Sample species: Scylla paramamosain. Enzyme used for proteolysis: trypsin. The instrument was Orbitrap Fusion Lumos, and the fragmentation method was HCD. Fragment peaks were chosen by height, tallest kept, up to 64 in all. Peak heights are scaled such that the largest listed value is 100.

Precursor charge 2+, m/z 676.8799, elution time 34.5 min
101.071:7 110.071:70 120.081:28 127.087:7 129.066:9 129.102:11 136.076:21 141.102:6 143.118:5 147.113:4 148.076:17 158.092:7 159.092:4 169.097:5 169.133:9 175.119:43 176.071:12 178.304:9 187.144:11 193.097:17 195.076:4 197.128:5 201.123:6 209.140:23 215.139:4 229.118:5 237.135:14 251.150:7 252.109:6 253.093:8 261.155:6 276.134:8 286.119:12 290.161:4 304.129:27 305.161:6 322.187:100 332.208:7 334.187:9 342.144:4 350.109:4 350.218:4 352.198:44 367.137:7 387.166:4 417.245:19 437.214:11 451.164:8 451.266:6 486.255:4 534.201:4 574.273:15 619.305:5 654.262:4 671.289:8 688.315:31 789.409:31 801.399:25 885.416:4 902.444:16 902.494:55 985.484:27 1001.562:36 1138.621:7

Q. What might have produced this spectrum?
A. TLHVLGISDIER
Chance of being right: 99%

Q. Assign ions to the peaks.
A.
mz,ion
110.07,imm(H)
158.09,y_1-NH3
175.12,y_1
187.14,a_2
197.13,b_2-H2O
215.14,b_2
334.19,b_3-H2O
350.22,internal LHV
352.20,b_3
417.25,y_3
451.27,b_4
619.31,y_5
789.41,y_7
902.49,y_8
1001.56,y_9
1138.62,y_10

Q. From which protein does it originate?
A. Echinoderm microtubule-associated protein-like 2 (O3P69_016056, A0AAW0T9S6), residues 430 to 441.

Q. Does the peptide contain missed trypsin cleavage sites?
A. Missed sites: 0.